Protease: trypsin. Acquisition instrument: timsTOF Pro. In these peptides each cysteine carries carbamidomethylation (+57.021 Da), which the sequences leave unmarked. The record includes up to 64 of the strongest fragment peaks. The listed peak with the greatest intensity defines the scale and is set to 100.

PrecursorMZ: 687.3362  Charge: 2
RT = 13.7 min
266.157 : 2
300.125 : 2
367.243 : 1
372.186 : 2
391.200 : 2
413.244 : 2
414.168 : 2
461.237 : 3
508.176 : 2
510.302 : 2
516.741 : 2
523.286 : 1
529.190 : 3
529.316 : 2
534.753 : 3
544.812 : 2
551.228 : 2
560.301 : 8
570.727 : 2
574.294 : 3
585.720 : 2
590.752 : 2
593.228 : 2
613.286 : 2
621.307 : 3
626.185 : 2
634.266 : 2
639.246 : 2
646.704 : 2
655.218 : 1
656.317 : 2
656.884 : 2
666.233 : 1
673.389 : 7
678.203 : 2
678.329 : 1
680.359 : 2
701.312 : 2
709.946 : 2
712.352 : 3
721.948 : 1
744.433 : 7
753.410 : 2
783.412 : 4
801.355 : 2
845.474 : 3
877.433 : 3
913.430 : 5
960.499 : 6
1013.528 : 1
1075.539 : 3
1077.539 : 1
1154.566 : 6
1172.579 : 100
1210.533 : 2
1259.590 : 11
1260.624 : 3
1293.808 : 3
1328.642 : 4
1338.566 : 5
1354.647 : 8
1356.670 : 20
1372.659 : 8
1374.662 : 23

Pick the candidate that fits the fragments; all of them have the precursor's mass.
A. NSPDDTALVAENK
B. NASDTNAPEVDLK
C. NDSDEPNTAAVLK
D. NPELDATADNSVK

Candidate A.

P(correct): 0.99
Peak assignments:
* 461.237 = y4
* 560.301 = y5 +V
* 673.389 = y6 +L
* 744.433 = y7 +A
* 845.474 = y8 +T
* 960.499 = y9 +D
* 1075.539 = y10 +D
* 1172.579 = y11 +P
* 414.168 = b4
* 529.190 = b5 +D
* 913.430 = b9
* 372.186 = y3-H2O
* 1154.566 = y11-H2O
* 621.307 = y12-H2O++
* 1210.533 = b12-NH3
* 678.329 = parent-H2O++
* 613.286 = internal PDDTAL